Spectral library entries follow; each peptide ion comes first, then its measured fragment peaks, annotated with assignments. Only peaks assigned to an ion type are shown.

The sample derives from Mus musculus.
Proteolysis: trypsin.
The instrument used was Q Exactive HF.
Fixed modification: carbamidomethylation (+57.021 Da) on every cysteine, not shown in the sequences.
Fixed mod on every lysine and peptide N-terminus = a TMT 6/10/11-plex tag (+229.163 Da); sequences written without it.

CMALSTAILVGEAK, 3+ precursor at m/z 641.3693
<pre>
peak(1077.565, 7) = b8
peak(964.482, 24) = b7
peak(946.469, 13) = b7-H2O
peak(893.444, 12) = b6
peak(875.431, 22) = b6-H2O
peak(792.396, 10) = b5
peak(774.385, 11) = b5-H2O
peak(732.446, 16) = y5
peak(705.363, 24) = b4
peak(633.378, 49) = y4
peak(592.280, 45) = b3
peak(576.357, 13) = y3
peak(521.242, 11) = b2
peak(447.314, 25) = y2
peak(430.287, 10) = y2-NH3
peak(390.201, 5) = b1
peak(376.276, 47) = y1
peak(230.171, 100) = tag ion
peak(104.054, 6) = Imm-M
peak(102.056, 5) = Imm-E
</pre>
Posterior probability: 99%

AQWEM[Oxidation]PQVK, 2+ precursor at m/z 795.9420
<pre>
peak(1098.613, 5) = y7-CH4SO
peak(1052.533, 6) = b7-CH4SO
peak(912.535, 6) = y6-CH4SO
peak(827.427, 17) = b5-CH4SO
peak(783.496, 15) = y5-CH4SO
peak(763.942, 21) = parent-CH4SO++
peak(744.389, 37) = b4
peak(716.394, 17) = a4
peak(700.457, 39) = y4
peak(615.345, 15) = b3
peak(587.350, 22) = a3
peak(475.345, 16) = y2
peak(429.266, 36) = b2
peak(401.272, 9) = a2
peak(376.276, 68) = y1
peak(301.207, 26) = b1
peak(273.213, 18) = a1
peak(230.170, 100) = tag ion
peak(101.072, 6) = Imm-Q
</pre>
Posterior probability: 99%

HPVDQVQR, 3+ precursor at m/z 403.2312
<pre>
peak(841.449, 3) = y7
peak(744.402, 11) = y6
peak(678.378, 4) = b4
peak(645.333, 31) = y5
peak(628.304, 3) = y5-NH3
peak(530.306, 24) = y4
peak(513.279, 13) = y4-NH3
peak(512.295, 3) = y4-H2O
peak(385.218, 4) = y3-NH3
peak(367.230, 100) = b1
peak(343.161, 6) = int VDQ
peak(339.693, 4) = b4++
peak(339.234, 33) = a1
peak(312.156, 5) = int PVD
peak(303.178, 8) = y2
peak(286.151, 15) = y2-NH3
peak(244.093, 15) = int DQ
peak(232.645, 3) = b2++
peak(230.170, 90) = tag ion
peak(228.134, 6) = int QV
peak(200.140, 3) = int QV-CO
peak(197.129, 4) = int PV
peak(184.118, 9) = b1++
peak(175.119, 44) = y1
peak(169.134, 44) = int PV-CO
peak(158.093, 11) = y1-NH3
peak(112.087, 7) = Imm-R-NH3
peak(110.072, 19) = Imm-H
peak(101.071, 8) = Imm-Q
</pre>
Posterior probability: 99%

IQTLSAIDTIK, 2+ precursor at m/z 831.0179
<pre>
peak(1071.633, 6) = b8
peak(843.514, 3) = b6
peak(772.479, 5) = b5
peak(705.435, 3) = y4
peak(685.449, 4) = b4
peak(590.407, 14) = y3
peak(572.357, 5) = b3
peak(489.361, 6) = y2
peak(471.314, 6) = b2
peak(376.276, 30) = y1
peak(343.255, 30) = b1
peak(315.260, 21) = a1
peak(230.171, 100) = tag ion
peak(101.072, 3) = Imm-Q
</pre>
Posterior probability: 99%